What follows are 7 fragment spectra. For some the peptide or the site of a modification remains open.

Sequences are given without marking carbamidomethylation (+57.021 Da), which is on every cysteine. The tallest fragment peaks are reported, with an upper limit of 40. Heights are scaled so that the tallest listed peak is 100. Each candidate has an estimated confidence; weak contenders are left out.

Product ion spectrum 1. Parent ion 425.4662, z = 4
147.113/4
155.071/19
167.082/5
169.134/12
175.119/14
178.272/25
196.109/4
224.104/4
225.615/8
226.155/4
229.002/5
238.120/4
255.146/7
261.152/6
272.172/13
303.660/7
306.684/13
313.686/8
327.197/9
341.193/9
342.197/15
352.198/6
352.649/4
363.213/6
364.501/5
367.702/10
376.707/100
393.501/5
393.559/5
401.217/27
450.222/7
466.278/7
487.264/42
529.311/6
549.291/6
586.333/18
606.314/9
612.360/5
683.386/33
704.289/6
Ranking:
  HRSS(+79.97)VGPSKPVSQPR (prob. 0.55)
  HRS(+79.97)SVGPSKPVSQPR (prob. 0.45)
The doubt is over which residue is modified.
Marked peaks for the first candidate:
175.12: y1+
272.17: y2+
487.26: y4+
586.33: y5+
683.39: y6+
342.20: y6++
704.29: b6+
352.65: b6++
255.15: y2-NH3+
450.22: b4-H3PO4+
225.62: b4-H3PO4++
549.29: b5-H3PO4+
606.31: b6-H3PO4+
303.66: b6-H3PO4++

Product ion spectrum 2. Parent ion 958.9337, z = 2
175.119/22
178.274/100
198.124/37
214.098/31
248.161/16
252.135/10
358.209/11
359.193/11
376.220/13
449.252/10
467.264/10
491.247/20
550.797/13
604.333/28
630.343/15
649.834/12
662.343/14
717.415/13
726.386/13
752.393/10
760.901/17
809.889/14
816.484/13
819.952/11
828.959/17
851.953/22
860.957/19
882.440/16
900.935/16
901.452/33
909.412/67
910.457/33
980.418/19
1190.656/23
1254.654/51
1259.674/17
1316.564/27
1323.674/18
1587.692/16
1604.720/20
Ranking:
  ISS(+79.97)KS(+79.97)PGHM(+15.99)VILDQTK (prob. 0.75)
  IS(+79.97)SKS(+79.97)PGHM(+15.99)VILDQTK (prob. 0.20)
The doubt is over which residue is modified.
Marked peaks for the first candidate:
248.16: y2+
376.22: y3+
491.25: y4+
604.33: y5+
717.42: y6+
816.48: y7+
550.80: y9++
1254.65: y11+
358.21: y3-H2O+
359.19: y3-NH3+
1190.66: y11-CH4SO+
1323.67: y12-H3PO4+
662.34: y12-H3PO4++
726.39: y13-H3PO4++
809.89: y14-H3PO4++

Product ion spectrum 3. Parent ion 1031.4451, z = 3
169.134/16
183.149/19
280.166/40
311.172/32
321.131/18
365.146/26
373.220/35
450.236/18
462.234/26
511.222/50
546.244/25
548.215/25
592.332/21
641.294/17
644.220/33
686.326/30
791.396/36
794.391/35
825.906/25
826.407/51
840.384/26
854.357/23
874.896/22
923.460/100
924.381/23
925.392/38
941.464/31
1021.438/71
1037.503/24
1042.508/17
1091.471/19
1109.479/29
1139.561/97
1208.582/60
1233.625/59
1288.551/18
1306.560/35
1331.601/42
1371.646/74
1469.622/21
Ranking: no reliable match

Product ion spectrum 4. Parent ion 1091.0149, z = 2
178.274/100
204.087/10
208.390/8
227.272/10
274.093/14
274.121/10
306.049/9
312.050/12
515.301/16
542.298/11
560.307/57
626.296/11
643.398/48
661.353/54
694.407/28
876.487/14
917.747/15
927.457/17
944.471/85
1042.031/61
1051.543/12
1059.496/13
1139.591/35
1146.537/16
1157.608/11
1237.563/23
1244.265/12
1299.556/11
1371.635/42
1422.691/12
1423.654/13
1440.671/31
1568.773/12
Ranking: unidentified

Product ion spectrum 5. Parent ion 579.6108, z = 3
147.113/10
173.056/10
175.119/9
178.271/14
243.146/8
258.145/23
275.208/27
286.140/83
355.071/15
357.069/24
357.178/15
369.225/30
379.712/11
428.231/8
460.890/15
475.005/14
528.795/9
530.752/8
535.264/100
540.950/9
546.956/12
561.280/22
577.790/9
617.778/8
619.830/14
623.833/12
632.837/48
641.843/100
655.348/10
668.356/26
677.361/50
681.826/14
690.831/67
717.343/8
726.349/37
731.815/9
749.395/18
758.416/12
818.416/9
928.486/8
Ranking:
  DGLAPEKTS(+79.97)PDRDKK (prob. 0.80)
  DGLAPEKT(+79.97)SPDRDKK (prob. 0.20)
The doubt is over which residue is modified.
Marked peaks for the first candidate:
147.11: y1+
275.21: y2+
758.42: y6+
379.71: y6++
690.83: y11++
726.35: y12++
173.06: b2+
286.14: b3+
357.18: b4+
731.82: b13++
928.49: y8-H3PO4+
528.80: y9-H3PO4++
641.84: y11-H3PO4++
681.83: y11-H2O++
677.36: y12-H3PO4++
717.34: y12-H2O++
258.15: a3+
546.96: p-H3PO4+++

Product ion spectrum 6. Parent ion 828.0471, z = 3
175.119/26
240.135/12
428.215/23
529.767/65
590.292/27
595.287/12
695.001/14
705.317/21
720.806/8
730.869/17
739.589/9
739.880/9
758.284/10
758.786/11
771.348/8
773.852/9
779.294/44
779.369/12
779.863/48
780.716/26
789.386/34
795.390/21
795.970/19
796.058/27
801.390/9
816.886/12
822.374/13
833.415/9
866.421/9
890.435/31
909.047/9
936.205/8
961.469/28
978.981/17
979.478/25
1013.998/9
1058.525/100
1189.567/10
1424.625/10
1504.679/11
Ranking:
  KETS(+79.97)PQVKGEEMPAGKDQEASR (prob. 0.95)
  KET(+79.97)SPQVKGEEMPAGKDQEASR (prob. 0.05)
The doubt is over which residue is modified.
Stretches of unproven order: K1-S4, P5-Q6, G9-E11, Q18-S21
Marked peaks for the first candidate:
175.12: y1+
590.29: y5+
705.32: y6+
833.42: y7+
890.44: y8+
961.47: y9+
1058.53: y10+
529.77: y10++
1189.57: y11+
595.29: y11++
1504.68: y14+
816.89: y15++
866.42: y16++
978.98: y18++
1424.63: b12+
240.14: b2-H2O+
428.22: b4-H3PO4+
795.39: p-H3PO4+++
822.37: p-NH3+++
979.48: y18++ M+1

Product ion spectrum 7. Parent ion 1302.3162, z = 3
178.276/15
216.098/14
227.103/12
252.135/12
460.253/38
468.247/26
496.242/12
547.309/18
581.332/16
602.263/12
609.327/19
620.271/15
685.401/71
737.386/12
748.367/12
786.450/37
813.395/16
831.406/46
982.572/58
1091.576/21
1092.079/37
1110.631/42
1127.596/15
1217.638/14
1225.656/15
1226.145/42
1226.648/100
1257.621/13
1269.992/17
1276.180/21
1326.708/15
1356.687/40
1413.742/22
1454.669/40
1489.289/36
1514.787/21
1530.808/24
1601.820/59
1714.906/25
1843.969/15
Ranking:
  TNMSSVKT(+79.97)PETVVPTAPELQISTSTDQPVTPKPTSR (prob. 0.75)
  TNMSSVKTPET(+79.97)VVPTAPELQISTSTDQPVTPKPTSR (prob. 0.15)
The doubt is over which residue is modified.
Marked peaks for the first candidate:
460.25: y4+
685.40: y6+
786.45: y7+
982.57: y9+
1110.63: y10+
1225.66: y11+
1326.71: y12+
1413.74: y13+
1514.79: y14+
1601.82: y15+
1714.91: y16+
1091.58: y20++
1226.15: y23++
216.10: b2+
620.27: b6+
748.37: b7+
1454.67: b13+
547.31: y10-NH3++
1217.64: y23-NH3++
602.26: b6-H2O+
831.41: b8-H3PO4+
1257.62: b12-H3PO4+
1356.69: b13-H3PO4+
227.10: internal-PE
468.25: internal-PELQ
496.24: internal-PTAPE
581.33: internal-PELQI
609.33: internal-PTAPEL
1092.08: y20++ M+1
1226.65: y23++ M+1

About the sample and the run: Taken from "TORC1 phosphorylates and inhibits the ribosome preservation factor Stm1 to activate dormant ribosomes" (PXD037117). Species listed for the study: Saccharomyces cerevisiae and Homo sapiens. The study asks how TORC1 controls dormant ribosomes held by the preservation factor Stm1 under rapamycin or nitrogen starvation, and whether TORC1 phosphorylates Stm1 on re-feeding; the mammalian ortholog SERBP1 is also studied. The spectra were recorded on Orbitrap Fusion Lumos.